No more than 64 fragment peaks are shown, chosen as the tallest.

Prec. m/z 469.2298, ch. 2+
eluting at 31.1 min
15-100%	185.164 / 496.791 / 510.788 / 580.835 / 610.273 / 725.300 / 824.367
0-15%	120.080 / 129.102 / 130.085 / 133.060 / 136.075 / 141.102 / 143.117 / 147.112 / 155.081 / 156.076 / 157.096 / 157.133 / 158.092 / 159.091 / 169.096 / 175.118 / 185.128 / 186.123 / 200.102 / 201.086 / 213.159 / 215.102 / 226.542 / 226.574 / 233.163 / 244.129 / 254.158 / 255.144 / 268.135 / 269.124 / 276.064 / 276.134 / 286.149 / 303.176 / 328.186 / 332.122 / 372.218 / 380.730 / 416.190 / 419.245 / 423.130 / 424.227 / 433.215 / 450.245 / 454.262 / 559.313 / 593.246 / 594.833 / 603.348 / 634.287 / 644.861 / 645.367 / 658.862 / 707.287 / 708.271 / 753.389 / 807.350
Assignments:
  175.118 y1+ +R
  303.176 y2+ +Q
  450.245 y3+ +F
  610.273 y4+ +C[+57.0215]
  725.300 y5+ +D
  824.367 y6+ +V
  213.159 b2+ +IV
  328.186 b3+ +D
  158.092 y1-NH3+
  286.149 y2-NH3+
  433.215 y3-NH3+
  593.246 y4-NH3+
  707.287 y5-H2O+
  708.271 y5-NH3+
  185.164 a2+
  215.102 internal VD
  276.064 internal DC[+57.0215]
  276.134 internal FQ
  423.130 internal DC[+57.0215]F
  120.080 immonium F
Sequence: IVDC[+57.0215]FQR
Probability: 0.99
Runners-up: none in contention
Molecular formula: C40H64N12O12S
Monoisotopic mass: 936.4487 Da
Error: -3.9 ppm
Intensity explained: 62%
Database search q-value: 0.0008
Protein: Glycosidase (Ferpe_1926, H9UEN2)
Taxon: Fervidobacterium pennivorans

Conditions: Sample origin: Fervidobacterium pennivorans DSM 9078. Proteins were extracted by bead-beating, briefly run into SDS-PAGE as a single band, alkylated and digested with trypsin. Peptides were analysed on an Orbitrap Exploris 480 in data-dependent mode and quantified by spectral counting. Recorded for this sample: strain: DSM 9078; genome: CP003260. Protease: trypsin. The mass spectrometer used for acquisition was Orbitrap Exploris 480.